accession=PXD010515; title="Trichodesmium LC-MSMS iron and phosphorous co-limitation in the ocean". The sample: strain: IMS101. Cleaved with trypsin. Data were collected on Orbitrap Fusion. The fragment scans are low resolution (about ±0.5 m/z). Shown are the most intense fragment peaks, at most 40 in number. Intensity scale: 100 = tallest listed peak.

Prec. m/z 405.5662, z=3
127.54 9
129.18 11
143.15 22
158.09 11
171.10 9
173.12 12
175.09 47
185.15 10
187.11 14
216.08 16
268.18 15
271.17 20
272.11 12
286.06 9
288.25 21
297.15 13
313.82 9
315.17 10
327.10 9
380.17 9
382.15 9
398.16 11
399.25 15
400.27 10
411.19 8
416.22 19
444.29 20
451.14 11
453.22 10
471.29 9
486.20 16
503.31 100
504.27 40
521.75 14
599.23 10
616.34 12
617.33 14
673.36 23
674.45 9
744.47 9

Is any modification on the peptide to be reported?
No, none.

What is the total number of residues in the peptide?
Peptide length = 12 residues.

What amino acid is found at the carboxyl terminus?
Arginine (R).

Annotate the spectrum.
503.31: y4+ | 175.09: y1+ | 504.27: y4+ 13C | 673.36: y6+ | 288.25: y2+ | 271.17: y2-NH3+ | 416.22: y3+ | 486.20: y4-NH3+ | 268.18: b3-H2O+ | 399.25: y3-NH3+ | 521.75: y10++ | 616.34: y5+ | 173.12: b2+ | 158.09: y1-NH3+ | 453.22: b5-H2O+ | 471.29: b5+ | 674.45: y6+ 13C | 286.06: b3+ | 744.47: y7+

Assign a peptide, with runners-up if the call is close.
1. ATLANAGISQIR [99%]

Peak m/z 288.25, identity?
The peak at m/z 288.25 is assigned to y2+, which represents the last 2 residues (IR), charge 1+.

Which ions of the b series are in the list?
b2, b3 and b5.

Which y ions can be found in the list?
y1, y2, y3, y4, y5, y6, y7 and y10.

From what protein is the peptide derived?
Small ribosomal subunit protein uS3 (rpsC, Q110B3), residues 45 to 56.